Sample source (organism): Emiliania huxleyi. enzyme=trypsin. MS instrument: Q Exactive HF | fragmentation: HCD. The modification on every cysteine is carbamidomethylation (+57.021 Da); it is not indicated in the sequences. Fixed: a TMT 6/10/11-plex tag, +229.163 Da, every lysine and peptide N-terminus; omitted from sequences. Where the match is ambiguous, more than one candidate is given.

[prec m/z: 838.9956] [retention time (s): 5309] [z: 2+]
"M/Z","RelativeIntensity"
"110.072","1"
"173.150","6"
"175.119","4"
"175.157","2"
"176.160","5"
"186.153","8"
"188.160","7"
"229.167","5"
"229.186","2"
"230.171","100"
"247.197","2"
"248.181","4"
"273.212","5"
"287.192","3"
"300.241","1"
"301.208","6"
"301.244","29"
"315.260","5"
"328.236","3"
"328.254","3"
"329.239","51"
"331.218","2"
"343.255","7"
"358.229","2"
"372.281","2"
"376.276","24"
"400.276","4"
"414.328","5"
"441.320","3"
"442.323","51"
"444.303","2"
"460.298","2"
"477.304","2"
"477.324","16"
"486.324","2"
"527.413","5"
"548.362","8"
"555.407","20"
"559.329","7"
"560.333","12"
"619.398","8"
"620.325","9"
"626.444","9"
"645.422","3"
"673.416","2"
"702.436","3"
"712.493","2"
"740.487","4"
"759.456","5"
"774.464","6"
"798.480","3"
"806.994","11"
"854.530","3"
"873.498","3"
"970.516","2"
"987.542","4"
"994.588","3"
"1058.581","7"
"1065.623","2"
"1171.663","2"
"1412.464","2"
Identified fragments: 230.171 -> intact tag, 301.244 -> a1, 329.239 -> b1, 376.276 -> y1, 414.328 -> a2, 442.323 -> b2, 460.298 -> y2-NH3, 477.324 -> y2, 527.413 -> a3, 548.362 -> y3, 555.407 -> b3, 619.398 -> y4, 626.444 -> b4, 702.436 -> y5-CH4SO, 712.493 -> a5, 740.487 -> b5, 759.456 -> y6-CH4SO, 806.994 -> parent-CH4SO^2+, 854.530 -> b6, 873.498 -> y7-CH4SO, 987.542 -> y8-CH4SO, 994.588 -> b8-CH4SO, 1058.581 -> b8, 1065.623 -> b9-CH4SO, 1171.663 -> y10-CH4SO
Peptide call: VLIANNGM[Oxidation]AATK
Est. probability: 0.99
Other contenders: nothing close
Modifications: oxidation on M8
Molecular formula: C67[13C]8H131N17[15N]2O21S
Calculated mass: 1675.9697 Da
Error: +4.2 ppm
Explained intensity: 73%
Bonds covered: 10 of 11
Residues whose order the peaks leave open: G7-M8